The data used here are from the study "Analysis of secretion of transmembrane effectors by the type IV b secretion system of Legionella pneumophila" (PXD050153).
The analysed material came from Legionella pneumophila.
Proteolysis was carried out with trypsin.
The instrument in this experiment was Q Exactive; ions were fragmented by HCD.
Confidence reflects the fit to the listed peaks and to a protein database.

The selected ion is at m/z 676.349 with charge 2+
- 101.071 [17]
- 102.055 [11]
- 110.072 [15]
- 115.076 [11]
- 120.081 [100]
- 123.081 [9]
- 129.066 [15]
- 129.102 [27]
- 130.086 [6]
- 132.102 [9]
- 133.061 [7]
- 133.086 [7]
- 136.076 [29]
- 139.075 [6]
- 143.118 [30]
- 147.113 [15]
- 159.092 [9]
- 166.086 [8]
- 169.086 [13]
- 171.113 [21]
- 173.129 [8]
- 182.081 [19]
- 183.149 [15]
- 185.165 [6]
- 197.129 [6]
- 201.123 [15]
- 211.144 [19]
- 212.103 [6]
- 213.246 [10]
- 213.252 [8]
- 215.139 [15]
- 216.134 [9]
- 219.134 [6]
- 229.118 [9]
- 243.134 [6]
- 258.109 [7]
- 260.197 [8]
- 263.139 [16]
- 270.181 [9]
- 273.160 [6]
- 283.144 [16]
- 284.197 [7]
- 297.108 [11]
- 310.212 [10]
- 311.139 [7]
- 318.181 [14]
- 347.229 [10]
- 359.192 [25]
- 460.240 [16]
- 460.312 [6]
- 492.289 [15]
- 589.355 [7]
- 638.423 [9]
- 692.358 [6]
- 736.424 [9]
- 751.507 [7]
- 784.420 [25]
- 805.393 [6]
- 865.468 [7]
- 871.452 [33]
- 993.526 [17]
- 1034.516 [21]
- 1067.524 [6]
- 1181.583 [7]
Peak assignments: 120.081 -> imm. F; 129.102 -> y1-H2O; 130.086 -> y1-NH3; 136.076 -> imm. Y; 143.118 -> a2; 147.113 -> y1; 171.113 -> b2; 318.181 -> b3; 359.192 -> y3; 460.240 -> y4; 784.420 -> y7; 871.452 -> y8; 1034.516 -> y9; 1181.583 -> y10
Possible identities:
1. GLFYSPNITPDK (confidence 0.99)
Mods: none
Monoisotopic mass: 1350.6820 Da
Bond coverage: 7 of 11
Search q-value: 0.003